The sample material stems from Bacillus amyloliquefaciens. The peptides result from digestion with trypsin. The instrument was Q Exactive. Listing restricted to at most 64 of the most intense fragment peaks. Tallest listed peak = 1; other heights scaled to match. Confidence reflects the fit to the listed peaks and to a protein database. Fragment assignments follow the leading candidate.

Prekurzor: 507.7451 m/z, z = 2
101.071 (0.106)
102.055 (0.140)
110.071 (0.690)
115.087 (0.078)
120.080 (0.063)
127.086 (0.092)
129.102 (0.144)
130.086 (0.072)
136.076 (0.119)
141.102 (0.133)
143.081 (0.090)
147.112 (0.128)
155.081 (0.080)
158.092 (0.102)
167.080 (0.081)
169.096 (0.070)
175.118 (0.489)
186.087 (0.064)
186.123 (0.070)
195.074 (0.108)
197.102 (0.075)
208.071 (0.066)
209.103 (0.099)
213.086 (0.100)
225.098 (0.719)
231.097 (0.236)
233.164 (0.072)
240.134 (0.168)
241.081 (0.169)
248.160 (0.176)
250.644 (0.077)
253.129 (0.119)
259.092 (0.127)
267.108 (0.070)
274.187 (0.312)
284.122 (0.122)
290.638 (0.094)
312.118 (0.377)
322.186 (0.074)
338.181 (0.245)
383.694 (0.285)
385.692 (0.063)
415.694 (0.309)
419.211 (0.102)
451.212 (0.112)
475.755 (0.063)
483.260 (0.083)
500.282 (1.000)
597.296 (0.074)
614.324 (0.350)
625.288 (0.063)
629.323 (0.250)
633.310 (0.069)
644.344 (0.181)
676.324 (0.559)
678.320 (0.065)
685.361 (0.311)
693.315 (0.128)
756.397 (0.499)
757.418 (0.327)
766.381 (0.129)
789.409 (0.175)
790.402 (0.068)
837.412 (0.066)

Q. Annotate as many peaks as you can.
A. 175.118 (y1 +R), 274.187 (y2 +V), 500.282 (y4 +PE), 250.644 (y4(2+)), 614.324 (y5 +N), 685.361 (y6 +A), 756.397 (y7 +A), 259.092 (b2 +EE), 158.092 (y1-NH3), 483.260 (y4-NH3), 597.296 (y5-NH3), 241.081 (b2-H2O), 312.118 (b3-H2O), 102.055 (a1), 231.097 (a2)

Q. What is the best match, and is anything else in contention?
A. EEAANPEVR [near certain, 99%]

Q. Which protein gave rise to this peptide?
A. DUF378 domain-containing protein (PV946_18465, A0A9Q3LJR7), residues 70 to 78.